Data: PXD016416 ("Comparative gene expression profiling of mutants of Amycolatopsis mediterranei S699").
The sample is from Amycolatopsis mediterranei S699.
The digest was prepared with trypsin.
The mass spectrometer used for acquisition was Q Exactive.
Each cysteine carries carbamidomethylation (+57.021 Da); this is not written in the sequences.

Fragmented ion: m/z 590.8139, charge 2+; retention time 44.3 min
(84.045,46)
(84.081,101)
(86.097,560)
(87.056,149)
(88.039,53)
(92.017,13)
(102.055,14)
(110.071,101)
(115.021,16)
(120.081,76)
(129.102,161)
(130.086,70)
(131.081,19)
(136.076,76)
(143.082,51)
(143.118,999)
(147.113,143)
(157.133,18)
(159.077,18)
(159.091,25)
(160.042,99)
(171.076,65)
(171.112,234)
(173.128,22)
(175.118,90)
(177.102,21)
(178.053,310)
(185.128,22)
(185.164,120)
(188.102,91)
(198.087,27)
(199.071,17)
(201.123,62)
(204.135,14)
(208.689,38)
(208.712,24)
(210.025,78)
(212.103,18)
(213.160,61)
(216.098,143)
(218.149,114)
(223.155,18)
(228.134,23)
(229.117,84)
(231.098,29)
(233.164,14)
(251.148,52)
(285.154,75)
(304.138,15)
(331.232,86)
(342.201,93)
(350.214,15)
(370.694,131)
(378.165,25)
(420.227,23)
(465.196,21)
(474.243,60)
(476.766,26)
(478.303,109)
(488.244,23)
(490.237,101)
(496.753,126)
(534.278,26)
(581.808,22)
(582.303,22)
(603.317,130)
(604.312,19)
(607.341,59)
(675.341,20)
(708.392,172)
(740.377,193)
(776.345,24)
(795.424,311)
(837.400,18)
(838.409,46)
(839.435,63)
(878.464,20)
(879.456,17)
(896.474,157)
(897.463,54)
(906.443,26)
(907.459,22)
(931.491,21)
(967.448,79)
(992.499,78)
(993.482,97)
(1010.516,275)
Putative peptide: GINTSTEFLAK
ID confidence: very strong, 99%
Chemical formula: C52H85N13O18 | Mass error: -0.3 ppm | Explained intensity: 63% | Bonds covered: 9 of 10 | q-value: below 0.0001 | Protein match: 6-carboxy-5,6,7,8-tetrahydropterin synthase (RAM_42885, A0A9R0P684) | Location: 79-89 | Species: Amycolatopsis mediterranei | Neutral mass: 1179.613 Da
What each peak is:
y1 +K 147.113
y2 +A 218.149
y3 +L 331.232
y4 +F 478.303
y5 +E 607.341
y6 +T 708.392
y7 +S 795.424
y8 +T 896.474
y9 +N 1010.516
b2 +GI 171.112
b3 +N 285.154
y1-H2O 129.102
y1-NH3 130.086
y2-NH3 201.123
y8-H2O 878.464
y8-NH3 879.456
y9-H2O 992.499
y9-NH3 993.482
y9-H2O++ 496.753
a2 143.118
parent-H2O++ 581.808
parent-NH3++ 582.303
internal-LA-CO 157.133
internal-LA 185.128
internal-NT-CO 188.102
internal-NT-H2O 198.087
internal-NT 216.098
internal-IN 228.134
internal-TE 231.098
internal-TEF 378.165
internal-STEF 465.196
imm E-H2O 84.045
imm K-NH3 84.081
imm L/I 86.097
imm N 87.056
imm E 102.055
imm F 120.081